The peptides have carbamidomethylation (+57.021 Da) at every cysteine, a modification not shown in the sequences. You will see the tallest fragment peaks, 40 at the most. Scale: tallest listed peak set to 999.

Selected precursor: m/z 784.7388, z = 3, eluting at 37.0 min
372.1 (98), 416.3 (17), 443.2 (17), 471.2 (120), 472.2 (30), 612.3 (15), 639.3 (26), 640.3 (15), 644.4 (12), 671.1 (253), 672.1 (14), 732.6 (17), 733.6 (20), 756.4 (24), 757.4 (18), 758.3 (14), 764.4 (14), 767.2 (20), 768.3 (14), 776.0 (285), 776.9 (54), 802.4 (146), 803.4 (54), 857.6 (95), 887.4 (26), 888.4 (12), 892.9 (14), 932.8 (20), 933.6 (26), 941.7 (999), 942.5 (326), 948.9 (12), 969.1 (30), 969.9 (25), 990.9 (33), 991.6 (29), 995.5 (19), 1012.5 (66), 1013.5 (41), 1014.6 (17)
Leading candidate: GWQVPAYPLPENLQDDIIQR [good]
Mods: none
Formula: C107H162N28O32
Monoisotopic mass: 2351.1910 Da
Precursor mass error: +1.5 ppm
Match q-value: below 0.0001
Order not fixed by the main ion series: G1-Q3, P5-A6, P8-L9, P10-L13, Q14-I17, I18-R20
Peak identities: b3 372.1, b4 471.2, b4 13C 472.2, b6 639.3, y11(2+) 671.1, y13(2+) 776.0, b7 802.4, b7 13C 803.4, y14(2+) 857.6, y7 887.4, y7 13C 888.4, y16(2+) 941.7, b17(2+) 969.1, y17(2+) 990.9, b9 1012.5, b9 13C 1013.5

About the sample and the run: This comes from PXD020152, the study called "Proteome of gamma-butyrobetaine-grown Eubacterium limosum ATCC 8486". Material from Eubacterium limosum was analysed. Recorded for this sample: strain: ATCC 8486; genome: CP019962.1; material: cells; treatment: gamma-butyrobetaine as growth substrate; dose: 50 mM; medium: defined anaerobic low salt medium. Proteolysis: trypsin. Acquisition was done on Orbitrap Fusion. Fragment masses are of low resolution, good to about 0.5 m/z.